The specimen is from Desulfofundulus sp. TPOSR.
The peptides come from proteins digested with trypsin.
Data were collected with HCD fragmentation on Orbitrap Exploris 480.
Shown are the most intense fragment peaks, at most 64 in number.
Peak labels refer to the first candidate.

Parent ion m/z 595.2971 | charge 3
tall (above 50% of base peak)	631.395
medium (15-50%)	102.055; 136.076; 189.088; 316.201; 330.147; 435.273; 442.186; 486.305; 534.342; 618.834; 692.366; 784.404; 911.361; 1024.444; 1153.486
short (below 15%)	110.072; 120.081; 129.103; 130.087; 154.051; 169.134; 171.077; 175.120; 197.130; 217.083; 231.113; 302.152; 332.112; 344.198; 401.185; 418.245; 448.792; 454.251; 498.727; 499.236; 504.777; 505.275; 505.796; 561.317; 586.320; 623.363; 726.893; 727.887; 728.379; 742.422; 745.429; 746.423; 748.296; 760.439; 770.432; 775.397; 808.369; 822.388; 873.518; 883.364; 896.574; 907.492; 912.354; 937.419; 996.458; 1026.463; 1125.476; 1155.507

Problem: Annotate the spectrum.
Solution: 631.395 is y5; 316.201 is y5 2+; 435.273 is y3; 1024.444 is b8; 911.361 is b7; 136.076 is Imm-Y; 784.404 is y12 2+; 1153.486 is b9; 189.088 is a2; 102.055 is Imm-E; 534.342 is y4; 120.081 is Imm-F; 175.120 is y1; 760.439 is y6; 726.893 is y11 2+; 217.083 is b2; 748.296 is b6; 169.134 is int. PV-CO; 197.130 is int. PV; 883.364 is a7; 742.422 is y6-H2O; 873.518 is y7; 775.397 is y12-H2O 2+; 344.198 is int. PVF; 332.112 is b3; 418.245 is y3-NH3

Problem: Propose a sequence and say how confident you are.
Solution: SEDMREYLEPVFIR (confident, 99%)

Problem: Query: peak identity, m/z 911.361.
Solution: What appears at m/z 911.361 is b7, namely the first 7 residues (SEDMREY), charge 1+.

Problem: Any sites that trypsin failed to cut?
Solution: The missed-cleavage count is 1, with no cut after R5.